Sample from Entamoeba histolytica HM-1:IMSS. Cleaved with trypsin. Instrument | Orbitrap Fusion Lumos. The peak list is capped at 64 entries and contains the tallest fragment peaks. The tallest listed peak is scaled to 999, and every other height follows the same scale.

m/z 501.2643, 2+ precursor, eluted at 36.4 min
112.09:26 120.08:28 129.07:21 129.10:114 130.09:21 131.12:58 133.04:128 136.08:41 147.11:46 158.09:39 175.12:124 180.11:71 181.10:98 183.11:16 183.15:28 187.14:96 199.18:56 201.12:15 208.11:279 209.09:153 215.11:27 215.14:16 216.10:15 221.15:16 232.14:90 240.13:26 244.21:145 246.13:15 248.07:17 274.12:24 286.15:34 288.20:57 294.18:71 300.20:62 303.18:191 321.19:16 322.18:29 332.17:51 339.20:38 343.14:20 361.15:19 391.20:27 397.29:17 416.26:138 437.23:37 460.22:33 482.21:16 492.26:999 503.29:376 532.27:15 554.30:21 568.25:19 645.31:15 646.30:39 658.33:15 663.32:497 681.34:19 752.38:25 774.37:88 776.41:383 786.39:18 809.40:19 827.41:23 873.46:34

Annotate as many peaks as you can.
ion	m/z
y(1)+	175.12
y(2)+	232.14
y(3)+	303.18
y(4)+	416.26
y(5)+	503.29
y(6)+	663.32
y(6)++	332.17
y(7)+	776.41
y(8)+	873.46
y(8)++	437.23
b(3)+	339.20
b(8)+	827.41
y(1)-NH3+	158.09
y(2)-NH3+	215.11
y(3)-NH3+	286.15
y(6)-H2O+	645.31
y(6)-NH3+	646.30
b(2)-H2O+	208.11
b(2)-NH3+	209.09
b(3)-H2O+	321.19
b(3)-NH3+	322.18
b(4)-NH3+	482.21
b(5)-H2O+	568.25
b(6)-H2O+	681.34
b(7)-H2O+	752.38
b(8)-H2O+	809.40
precursor-H2O++	492.26
internal AG	129.07
internal SI-H2O	183.11
internal SI	201.12
internal IC[+57.0215]-CO	246.13
internal C[+57.0215]S	248.07
internal IC[+57.0215]	274.12
internal IC[+57.0215]S-H2O	343.14
internal IC[+57.0215]S	361.15
imm. R-NH3	112.09
imm. C(cam)	133.04

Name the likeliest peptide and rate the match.
QPIC[+57.0215]SIAGR
Posterior probability: 99%
Close rivals: none close